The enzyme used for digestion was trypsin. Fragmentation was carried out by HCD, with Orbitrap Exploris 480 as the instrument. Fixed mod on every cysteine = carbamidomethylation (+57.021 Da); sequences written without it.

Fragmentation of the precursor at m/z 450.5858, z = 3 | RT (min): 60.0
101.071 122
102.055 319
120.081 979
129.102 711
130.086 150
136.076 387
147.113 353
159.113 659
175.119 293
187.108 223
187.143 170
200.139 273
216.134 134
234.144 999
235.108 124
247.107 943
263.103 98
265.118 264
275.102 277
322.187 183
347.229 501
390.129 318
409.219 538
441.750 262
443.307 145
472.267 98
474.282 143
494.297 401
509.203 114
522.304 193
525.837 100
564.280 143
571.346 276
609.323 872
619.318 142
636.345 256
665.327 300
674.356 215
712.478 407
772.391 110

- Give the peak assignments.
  {"y1 +R": 175.119, "y2 +F": 322.187, "y3 +S": 409.219, "y4 +L": 522.304, "y5 +N": 636.345, "y5-NH3": 619.318, "imm(E)": 102.055, "imm(F)": 120.081}

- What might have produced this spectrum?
  IKTELENLSFR [99%]
Probably mixed in: EYDFLSK/2 at m/z 451.22, with y1 147.113, y2 234.144, y3 347.229, y4 494.297, y5 609.323, y6 772.391